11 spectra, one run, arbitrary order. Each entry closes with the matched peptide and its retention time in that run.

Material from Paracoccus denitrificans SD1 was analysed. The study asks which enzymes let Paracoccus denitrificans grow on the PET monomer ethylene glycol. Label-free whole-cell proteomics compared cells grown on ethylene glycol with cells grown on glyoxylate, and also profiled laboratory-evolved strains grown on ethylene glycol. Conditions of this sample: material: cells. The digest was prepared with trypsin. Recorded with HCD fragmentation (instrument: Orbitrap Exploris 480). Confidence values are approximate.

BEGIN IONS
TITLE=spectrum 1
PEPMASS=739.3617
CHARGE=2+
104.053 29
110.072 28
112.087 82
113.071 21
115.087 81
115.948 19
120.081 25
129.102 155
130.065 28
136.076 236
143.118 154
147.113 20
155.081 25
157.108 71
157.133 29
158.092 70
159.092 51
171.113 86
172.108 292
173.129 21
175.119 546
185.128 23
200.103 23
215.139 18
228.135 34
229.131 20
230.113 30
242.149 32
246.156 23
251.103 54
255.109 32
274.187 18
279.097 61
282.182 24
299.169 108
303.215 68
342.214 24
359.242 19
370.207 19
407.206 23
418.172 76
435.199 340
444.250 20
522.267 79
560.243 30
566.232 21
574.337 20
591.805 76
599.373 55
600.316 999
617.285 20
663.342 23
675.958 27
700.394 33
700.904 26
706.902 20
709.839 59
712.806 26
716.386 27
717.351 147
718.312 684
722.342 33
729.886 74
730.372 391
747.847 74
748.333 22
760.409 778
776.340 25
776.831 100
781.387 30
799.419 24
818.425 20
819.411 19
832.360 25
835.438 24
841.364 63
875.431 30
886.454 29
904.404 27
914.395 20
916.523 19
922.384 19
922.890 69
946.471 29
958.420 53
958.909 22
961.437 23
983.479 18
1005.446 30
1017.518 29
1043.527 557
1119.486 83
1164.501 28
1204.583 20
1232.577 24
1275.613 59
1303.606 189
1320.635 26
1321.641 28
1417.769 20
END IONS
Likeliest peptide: YDRPADWTNLAR
ID confidence: 99%
Peak annotations: y1 175.12, y2 246.16, y3 359.24, y5 574.34, y6 760.41, y7 875.43, y8 946.47, y9 1043.53, y9^2+ 522.27, y10^2+ 600.32, b2 279.10, b3 435.20, b6 718.31, b8 1005.45, b9 1119.49, b9^2+ 560.24, b10 1232.58, b11 1303.61, y1-18 157.11, y1-17 158.09, y2-17 229.13, y3-17 342.21, y10-17^2+ 591.81, b3-17 418.17, a2 251.10, a3 407.21, a11 1275.61, int. LA-28 157.13, int. LA 185.13, int. NL 228.14, int. NLA 299.17, immonium R-17 112.09, immonium Y 136.08, immonium W 159.09
Retention time: 44.1 min

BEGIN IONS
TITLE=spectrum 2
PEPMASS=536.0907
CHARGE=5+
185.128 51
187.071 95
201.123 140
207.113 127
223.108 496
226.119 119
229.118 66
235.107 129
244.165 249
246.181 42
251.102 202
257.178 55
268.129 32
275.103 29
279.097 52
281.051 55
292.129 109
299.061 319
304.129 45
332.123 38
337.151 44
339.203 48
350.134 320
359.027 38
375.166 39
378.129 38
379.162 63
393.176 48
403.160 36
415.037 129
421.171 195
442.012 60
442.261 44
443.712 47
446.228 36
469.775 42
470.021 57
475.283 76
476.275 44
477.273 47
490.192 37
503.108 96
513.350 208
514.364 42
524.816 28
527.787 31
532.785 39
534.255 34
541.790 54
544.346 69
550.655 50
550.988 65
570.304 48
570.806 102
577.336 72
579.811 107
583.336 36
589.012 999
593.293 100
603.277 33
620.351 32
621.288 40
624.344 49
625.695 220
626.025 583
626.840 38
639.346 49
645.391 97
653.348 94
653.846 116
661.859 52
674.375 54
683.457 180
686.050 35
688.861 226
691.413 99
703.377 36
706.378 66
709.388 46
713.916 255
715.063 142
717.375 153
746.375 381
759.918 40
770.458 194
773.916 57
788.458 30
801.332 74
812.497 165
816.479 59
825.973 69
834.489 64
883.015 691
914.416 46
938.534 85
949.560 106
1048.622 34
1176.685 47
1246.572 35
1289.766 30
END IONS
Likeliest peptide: ADYAISYQPQLHLQVHEGLPLKR
ID confidence: 99%
Peak annotations: y4 513.35, y4^2+ 257.18, y6 683.46, y7 812.50, y8 949.56, y8^2+ 475.28, y9 1048.62, y9^2+ 524.82, y10 1176.69, y11 1289.77, y11^2+ 645.39, y12^2+ 713.92, y12^3+ 476.28, y13^2+ 770.46, y14^2+ 834.49, y15^2+ 883.02, y15^3+ 589.01, y17^3+ 686.05, y18^3+ 715.06, b2 187.07, b3 350.13, b4 421.17, b5 534.26, b6 621.29, y14-17^2+ 825.97, y16-17^2+ 938.53, b3-18 332.12, b4-18 403.16, b6-18 603.28, a4 393.18, a6 593.29, int. PQL 339.20, int. SYQ 379.16
Retention time: 64.0 min

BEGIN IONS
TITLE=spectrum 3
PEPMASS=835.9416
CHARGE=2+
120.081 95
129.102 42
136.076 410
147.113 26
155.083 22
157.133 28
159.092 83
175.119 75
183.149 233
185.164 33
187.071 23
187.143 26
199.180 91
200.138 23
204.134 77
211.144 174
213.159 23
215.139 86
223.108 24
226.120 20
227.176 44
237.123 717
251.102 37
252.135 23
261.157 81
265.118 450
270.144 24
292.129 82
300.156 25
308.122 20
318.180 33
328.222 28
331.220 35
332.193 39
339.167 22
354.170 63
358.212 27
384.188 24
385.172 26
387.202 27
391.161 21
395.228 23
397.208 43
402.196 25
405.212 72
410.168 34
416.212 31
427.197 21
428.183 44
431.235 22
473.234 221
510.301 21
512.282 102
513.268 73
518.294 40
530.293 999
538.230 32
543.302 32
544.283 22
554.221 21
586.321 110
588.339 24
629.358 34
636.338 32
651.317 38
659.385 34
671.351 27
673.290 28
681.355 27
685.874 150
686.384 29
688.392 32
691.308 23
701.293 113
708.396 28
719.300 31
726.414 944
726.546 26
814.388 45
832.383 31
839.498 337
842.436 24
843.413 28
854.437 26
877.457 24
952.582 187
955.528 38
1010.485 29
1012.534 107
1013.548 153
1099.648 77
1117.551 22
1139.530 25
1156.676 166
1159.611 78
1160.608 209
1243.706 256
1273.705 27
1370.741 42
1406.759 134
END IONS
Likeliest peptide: TYYSGFLLPVPTANK
ID confidence: 99%
Peak annotations: y1 147.11, y2 261.16, y3 332.19, y5 530.29, y6 629.36, y7 726.41, y8 839.50, y9 952.58, y10 1099.65, y11 1156.68, y12 1243.71, y13 1406.76, b2 265.12, b3 428.18, b6 719.30, b7 832.38, y1-18 129.10, y4-17 416.21, y5-18 512.28, y5-17 513.27, y7-18 708.40, b3-18 410.17, b5-18 554.22, b6-18 701.29, a2 237.12, a6 691.31, int. LP-28 183.15, int. LL-28 199.18, int. LP 211.14, int. YS-28 223.11, int. LL 227.18, int. YS 251.10, int. PTA-18 252.14, int. PTA 270.14, int. SGF 292.13, int. YSG 308.12, int. GFL 318.18, int. PTAN 384.19, int. PVPT 395.23, int. SGFL 405.21, immonium F 120.08, immonium Y 136.08
Apparently also in the isolation window: ADLPIFGGQAIIGPDGK/2 at m/z 834.95, with b2 187.07, y2 204.13, b3 300.16, b4 397.21, y5 473.23, y6 586.32, y11 1012.53, y12 1159.61
Retention time: 84.1 min

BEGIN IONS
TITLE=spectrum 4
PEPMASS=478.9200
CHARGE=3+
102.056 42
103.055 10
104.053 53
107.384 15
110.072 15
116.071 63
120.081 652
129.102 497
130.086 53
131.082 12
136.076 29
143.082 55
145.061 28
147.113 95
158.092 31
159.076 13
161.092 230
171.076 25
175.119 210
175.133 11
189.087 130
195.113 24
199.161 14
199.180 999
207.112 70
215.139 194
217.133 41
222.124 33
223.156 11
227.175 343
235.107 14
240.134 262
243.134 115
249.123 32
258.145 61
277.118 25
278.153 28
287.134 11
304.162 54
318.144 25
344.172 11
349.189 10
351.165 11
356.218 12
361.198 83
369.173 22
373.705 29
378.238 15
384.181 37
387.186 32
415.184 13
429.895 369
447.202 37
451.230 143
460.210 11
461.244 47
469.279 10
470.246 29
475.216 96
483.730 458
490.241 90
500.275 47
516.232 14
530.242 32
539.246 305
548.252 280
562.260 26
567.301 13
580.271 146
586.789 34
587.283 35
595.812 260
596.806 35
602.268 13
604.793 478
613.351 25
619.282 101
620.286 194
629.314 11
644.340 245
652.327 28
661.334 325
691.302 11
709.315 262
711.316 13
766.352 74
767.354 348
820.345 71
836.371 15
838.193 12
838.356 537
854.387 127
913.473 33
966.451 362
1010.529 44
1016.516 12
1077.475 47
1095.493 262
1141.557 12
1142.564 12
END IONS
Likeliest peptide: ILIEKEEEFER
ID confidence: 99%
Peak annotations: y1 175.12, y2 304.16, y3 451.23, y4 580.27, y5 709.32, y6 838.36, y7 966.45, y7^2+ 483.73, y8 1095.49, y8^2+ 548.25, y9^2+ 604.79, y10^2+ 661.33, b2 227.18, y1-17 158.09, y2-17 287.13, y4-18 562.26, y5-18 691.30, y6-18 820.35, y7-17^2+ 475.22, y8-18 1077.48, y8-18^2+ 539.25, y10-18^2+ 652.33, a2 199.18, int. IE-28 215.14, int. EK-18 240.13, int. IE 243.13, int. EF-28 249.12, int. EK 258.15, int. EF 277.12, int. LIE 356.22, int. EKE 387.19, int. IEKE 500.28, int. EKEE 516.23, immonium E 102.06, immonium F 120.08
Retention time: 38.5 min

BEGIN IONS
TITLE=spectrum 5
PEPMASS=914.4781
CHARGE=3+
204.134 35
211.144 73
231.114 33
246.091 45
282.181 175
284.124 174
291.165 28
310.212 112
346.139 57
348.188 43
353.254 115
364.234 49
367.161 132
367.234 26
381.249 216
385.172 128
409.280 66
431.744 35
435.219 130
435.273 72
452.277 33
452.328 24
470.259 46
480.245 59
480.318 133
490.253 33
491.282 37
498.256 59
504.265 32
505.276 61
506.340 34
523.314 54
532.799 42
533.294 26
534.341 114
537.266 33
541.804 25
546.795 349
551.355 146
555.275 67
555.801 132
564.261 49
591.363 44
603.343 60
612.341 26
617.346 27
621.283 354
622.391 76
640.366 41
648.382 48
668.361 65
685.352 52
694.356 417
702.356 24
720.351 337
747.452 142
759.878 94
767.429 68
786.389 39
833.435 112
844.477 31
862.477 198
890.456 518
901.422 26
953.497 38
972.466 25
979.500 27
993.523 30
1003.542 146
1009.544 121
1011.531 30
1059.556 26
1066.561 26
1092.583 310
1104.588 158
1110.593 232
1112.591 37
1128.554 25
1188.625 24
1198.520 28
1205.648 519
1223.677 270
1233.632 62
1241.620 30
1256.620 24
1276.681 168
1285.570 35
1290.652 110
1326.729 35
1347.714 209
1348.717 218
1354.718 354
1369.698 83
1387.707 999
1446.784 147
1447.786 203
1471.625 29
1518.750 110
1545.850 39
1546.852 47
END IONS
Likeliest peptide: LLHAVGGVDFTLMPGETLGIVGESGSGK
ID confidence: 99%
Peak annotations: y2 204.13, y3 291.17, y4 348.19, y5 435.22, y6 564.26, y7 621.28, y8 720.35, y9 833.44, y10 890.46, y11 1003.54, y12 1104.59, y13 1233.63, y14 1290.65, y15 1387.71, y15^2+ 694.36, y16 1518.75, y16^2+ 759.88, b3 364.23, b4 435.27, b5 534.34, b6 591.36, b7 648.38, b8 747.45, b9 862.48, b9^2+ 431.74, b10 1009.54, b10^2+ 505.28, b11 1110.59, b11^2+ 555.80, b12 1223.68, b12^2+ 612.34, b13 1354.72, b20^2+ 1011.53, y15-18 1369.70, y15-18^2+ 685.35, b11-18 1092.58, b11-18^2+ 546.80, b12-18^2+ 603.34, b24-18^2+ 1188.63, a13 1326.73, int. PGE 284.12, int. PGET 385.17, int. PGETL 498.26, int. PGETLG 555.28
Retention time: 94.7 min

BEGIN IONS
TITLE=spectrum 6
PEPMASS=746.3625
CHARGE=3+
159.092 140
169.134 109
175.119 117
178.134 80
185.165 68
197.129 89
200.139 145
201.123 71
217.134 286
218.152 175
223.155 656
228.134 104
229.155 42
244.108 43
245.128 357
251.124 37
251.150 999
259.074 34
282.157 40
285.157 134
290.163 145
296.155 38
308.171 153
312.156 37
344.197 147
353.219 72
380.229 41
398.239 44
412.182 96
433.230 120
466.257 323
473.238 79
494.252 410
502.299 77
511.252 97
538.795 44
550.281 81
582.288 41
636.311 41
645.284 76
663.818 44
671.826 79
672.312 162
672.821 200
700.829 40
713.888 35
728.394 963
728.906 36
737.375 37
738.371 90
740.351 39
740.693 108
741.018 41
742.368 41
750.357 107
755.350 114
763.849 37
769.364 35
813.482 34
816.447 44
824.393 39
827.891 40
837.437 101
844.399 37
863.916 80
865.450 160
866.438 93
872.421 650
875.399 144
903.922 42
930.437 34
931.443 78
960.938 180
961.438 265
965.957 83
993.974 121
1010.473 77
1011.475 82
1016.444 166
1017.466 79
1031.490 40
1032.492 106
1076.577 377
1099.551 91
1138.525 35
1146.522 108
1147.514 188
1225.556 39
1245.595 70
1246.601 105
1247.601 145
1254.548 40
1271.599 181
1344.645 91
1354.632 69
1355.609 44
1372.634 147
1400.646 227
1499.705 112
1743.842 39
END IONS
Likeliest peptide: HLGWPFVEGDSFHPEANVAK
ID confidence: 99%
Peak annotations: y2 218.15, y5 502.30, y7 728.39, y8 865.45, y8^2+ 433.23, y10 1099.55, y10^2+ 550.28, y12 1271.60, y12^2+ 636.31, y13 1400.65, y13^2+ 700.83, y14 1499.71, y14^2+ 750.36, y16 1743.84, y16^2+ 872.42, y18^2+ 993.97, b2 251.15, b3 308.17, b4 494.25, b5^2+ 296.16, b6 738.37, b7 837.44, b10 1138.53, b11 1225.56, b12 1372.63, b13^2+ 755.35, b16^2+ 903.92, b17^2+ 960.94, b18^2+ 1010.47, y2-18 200.14, y2-17 201.12, y16-17^2+ 863.92, b3-18 290.16, b12-18 1354.63, a2 223.16, a4 466.26, a12 1344.65, parent-18^3+ 740.35, parent-17^3+ 740.69, int. PF-28 217.13, int. GW 244.11, int. PF 245.13, int. ANV 285.16, int. PFV 344.20, int. PEAN 412.18, int. PFVE 473.24, int. PEANV 511.25, int. PEANVA 582.29, int. PFVEGD 645.28, immonium W 159.09, b17^2+ iso1 961.44
Retention time: 73.1 min

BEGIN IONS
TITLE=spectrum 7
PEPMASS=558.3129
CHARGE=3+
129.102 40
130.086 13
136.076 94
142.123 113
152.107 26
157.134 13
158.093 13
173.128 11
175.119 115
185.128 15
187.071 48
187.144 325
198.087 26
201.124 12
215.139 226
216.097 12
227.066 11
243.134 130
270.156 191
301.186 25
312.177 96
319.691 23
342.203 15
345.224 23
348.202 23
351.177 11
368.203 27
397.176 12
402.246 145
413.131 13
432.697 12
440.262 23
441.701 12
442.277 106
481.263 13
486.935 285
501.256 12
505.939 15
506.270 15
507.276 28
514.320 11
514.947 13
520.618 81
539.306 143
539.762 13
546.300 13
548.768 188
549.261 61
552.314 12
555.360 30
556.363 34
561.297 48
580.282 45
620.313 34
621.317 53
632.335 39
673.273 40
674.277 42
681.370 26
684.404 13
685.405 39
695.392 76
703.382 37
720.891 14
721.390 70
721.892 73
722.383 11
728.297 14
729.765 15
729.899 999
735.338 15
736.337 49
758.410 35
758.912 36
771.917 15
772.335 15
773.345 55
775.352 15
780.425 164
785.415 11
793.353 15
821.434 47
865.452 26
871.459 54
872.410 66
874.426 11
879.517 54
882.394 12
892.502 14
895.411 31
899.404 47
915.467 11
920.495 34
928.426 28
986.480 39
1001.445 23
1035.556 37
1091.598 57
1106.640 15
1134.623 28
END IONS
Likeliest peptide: ITPNRPDALGVHGVAR
ID confidence: 99%
Peak annotations: y1 175.12, y3 345.22, y4 402.25, y5 539.31, y5^2+ 270.16, y6^2+ 319.69, y7 695.39, y7^2+ 348.20, y9 879.52, y9^2+ 440.26, y11 1091.60, y11^2+ 546.30, y13^2+ 681.37, y14^2+ 729.90, y14^3+ 486.94, y15^2+ 780.43, y15^3+ 520.62, b2 215.14, b8 865.45, b10 1035.56, b11 1134.62, y1-17 158.09, y14-18^2+ 720.89, y14-17^2+ 721.39, y15-17^2+ 771.92, b9-17^2+ 481.26, a2 187.14, parent-18^3+ 552.31, int. AL-28 157.13, int. AL 185.13, int. DA 187.07, int. GVHG 351.18, int. PNR 368.20, int. PNRPD 580.28, y14-17^2+ iso1 721.89
Retention time: 28.6 min

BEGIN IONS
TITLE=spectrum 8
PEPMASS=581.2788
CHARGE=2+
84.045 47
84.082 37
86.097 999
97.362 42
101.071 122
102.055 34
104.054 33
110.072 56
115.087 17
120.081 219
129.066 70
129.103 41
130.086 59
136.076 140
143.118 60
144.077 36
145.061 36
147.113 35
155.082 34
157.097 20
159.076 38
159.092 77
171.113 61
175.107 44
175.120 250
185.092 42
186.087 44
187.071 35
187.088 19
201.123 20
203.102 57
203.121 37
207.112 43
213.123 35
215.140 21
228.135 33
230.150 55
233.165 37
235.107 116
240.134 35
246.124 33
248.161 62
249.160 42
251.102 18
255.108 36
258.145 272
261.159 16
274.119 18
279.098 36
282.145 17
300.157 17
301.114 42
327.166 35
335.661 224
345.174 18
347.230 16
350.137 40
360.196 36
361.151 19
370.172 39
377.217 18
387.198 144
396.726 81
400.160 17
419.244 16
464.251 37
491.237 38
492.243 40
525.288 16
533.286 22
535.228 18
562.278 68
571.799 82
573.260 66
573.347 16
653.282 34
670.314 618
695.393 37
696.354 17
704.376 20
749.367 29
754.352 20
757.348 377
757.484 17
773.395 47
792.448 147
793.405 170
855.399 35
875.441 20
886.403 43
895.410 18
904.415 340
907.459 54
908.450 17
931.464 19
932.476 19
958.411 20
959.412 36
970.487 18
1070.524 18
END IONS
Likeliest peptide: SGIFSPGEPDR
ID confidence: 99%
Peak annotations: y1 175.12, y3 387.20, y5 573.26, y6 670.31, y6^2+ 335.66, y7 757.35, y8 904.42, b2 145.06, b3 258.15, b5 492.24, y3-17 370.17, y6-17 653.28, y8-18 886.40, b3-18 240.13, a3 230.15, a5 464.25, int. GI-28 143.12, int. PG 155.08, int. SP-28 157.10, int. GE-28 159.08, int. GI 171.11, int. SP 185.09, int. GE 187.07, int. FS-28 207.11, int. IF-28 233.17, int. FS 235.11, int. IF 261.16, immonium E-18 84.05, immonium L/I 86.10, immonium E 102.06, immonium F 120.08
Apparently also in the isolation window: GADGQVAAYDPGLNVHR/3 at m/z 580.62, with b2 129.07, b4 301.11, y4 525.29, y6 695.39, y7 792.45
Retention time: 36.5 min

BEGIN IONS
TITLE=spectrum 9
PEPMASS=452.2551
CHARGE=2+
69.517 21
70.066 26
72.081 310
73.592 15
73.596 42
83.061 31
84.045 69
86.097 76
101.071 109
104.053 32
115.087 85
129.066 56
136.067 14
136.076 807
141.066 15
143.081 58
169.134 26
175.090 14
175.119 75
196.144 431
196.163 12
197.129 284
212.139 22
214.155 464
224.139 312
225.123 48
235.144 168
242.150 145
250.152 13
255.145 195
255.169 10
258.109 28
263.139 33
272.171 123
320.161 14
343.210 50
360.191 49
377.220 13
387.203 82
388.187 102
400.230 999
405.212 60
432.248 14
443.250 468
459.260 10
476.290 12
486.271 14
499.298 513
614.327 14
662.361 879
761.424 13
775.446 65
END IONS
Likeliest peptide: QLYVGAPR
ID confidence: 99%
Peak annotations: y1 175.12, y2 272.17, y3 343.21, y4 400.23, y5 499.30, y5^2+ 250.15, y6 662.36, y7 775.45, b2 242.15, b3 405.21, y2-17 255.15, b2-18 224.14, b2-17 225.12, b3-18 387.20, b3-17 388.19, b4-18 486.27, b6-18 614.33, a1 101.07, a2 214.16, a3 377.22, parent-18^2+ 443.25, int. GA 129.07, int. YV-28 235.14, int. YV 263.14, int. YVG 320.16, immonium P 70.07, immonium V 72.08, immonium Q-17 84.05, immonium L/I 86.10, immonium Y 136.08
Retention time: 28.7 min

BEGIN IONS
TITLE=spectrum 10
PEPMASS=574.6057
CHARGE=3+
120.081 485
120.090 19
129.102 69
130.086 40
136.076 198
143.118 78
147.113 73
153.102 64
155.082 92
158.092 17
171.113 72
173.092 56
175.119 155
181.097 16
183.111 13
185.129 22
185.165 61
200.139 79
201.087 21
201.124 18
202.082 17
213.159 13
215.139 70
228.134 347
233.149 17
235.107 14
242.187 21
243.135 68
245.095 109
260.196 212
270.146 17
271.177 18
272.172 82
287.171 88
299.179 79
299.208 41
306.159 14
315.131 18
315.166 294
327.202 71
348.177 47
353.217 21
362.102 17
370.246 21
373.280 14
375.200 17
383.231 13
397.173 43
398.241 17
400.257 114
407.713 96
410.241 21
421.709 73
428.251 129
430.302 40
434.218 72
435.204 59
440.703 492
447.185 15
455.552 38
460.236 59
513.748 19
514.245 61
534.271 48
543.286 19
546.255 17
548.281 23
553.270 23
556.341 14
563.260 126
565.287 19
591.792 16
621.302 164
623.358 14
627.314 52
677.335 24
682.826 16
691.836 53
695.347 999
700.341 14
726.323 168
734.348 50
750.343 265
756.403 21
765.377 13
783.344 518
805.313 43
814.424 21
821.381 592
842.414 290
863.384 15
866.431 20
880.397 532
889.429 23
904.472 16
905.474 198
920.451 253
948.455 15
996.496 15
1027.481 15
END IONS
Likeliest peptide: AARPPSDFPGYEQMR
ID confidence: 99%
Peak annotations: y1 175.12, y2 306.16, y3 434.22, y4 563.26, y5 726.32, y6 783.34, y7 880.40, y7^2+ 440.70, b3 299.18, b7 695.35, b7^2+ 348.18, b8 842.41, b8^2+ 421.71, b10 996.50, y1-17 158.09, b7-18 677.34, a8 814.42, int. PG 155.08, int. PPSD 397.17, int. PSDF 447.19, immonium F 120.08, immonium Y 136.08
Retention time: 40.1 min

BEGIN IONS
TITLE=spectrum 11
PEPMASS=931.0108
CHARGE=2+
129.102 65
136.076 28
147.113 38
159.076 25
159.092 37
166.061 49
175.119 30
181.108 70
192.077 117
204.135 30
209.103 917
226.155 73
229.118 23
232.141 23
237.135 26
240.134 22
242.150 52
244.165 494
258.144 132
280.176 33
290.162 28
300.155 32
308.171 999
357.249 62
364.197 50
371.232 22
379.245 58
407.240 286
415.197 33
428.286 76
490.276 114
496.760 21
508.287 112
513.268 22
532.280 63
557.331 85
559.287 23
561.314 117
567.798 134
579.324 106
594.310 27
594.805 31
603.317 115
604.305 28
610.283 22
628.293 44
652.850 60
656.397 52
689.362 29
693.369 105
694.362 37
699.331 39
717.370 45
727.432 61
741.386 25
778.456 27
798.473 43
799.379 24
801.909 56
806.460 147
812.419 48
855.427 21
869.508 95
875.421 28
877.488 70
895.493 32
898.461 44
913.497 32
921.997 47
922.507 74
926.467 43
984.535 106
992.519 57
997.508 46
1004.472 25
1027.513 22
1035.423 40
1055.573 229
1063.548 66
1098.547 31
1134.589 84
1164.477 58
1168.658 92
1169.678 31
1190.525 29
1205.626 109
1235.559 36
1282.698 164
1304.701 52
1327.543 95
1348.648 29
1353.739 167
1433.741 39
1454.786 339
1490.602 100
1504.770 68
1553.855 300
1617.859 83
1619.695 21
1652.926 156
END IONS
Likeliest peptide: AHVVTANLADAAAVEALPK
ID confidence: 99%
Peak annotations: y1 147.11, y2 244.17, y3 357.25, y4 428.29, y5 557.33, y6 656.40, y7 727.43, y8 798.47, y9 869.51, y10 984.54, y11 1055.57, y12 1168.66, y13 1282.70, y14 1353.74, y15 1454.79, y16 1553.86, y17 1652.93, y18^2+ 895.49, b2 209.10, b3 308.17, b4 407.24, b5 508.29, b6 579.32, b7 693.37, b9 877.49, b10 992.52, b10^2+ 496.76, b11 1063.55, b11^2+ 532.28, b12 1134.59, b12^2+ 567.80, b13 1205.63, b13^2+ 603.32, b14 1304.70, b14^2+ 652.85, b15 1433.74, b15^2+ 717.37, b16 1504.77, b17 1617.86, y1-18 129.10, y2-18 226.16, b3-18 290.16, b5-18 490.28, b6-18 561.31, b12-17^2+ 559.29, b13-18^2+ 594.31, b13-17^2+ 594.81, a2 181.11, a3 280.18, a4 379.25, parent-17^2+ 922.51, int. VE 229.12, int. HV 237.14, int. AAV 242.15, int. LAD 300.16
Retention time: 63.1 min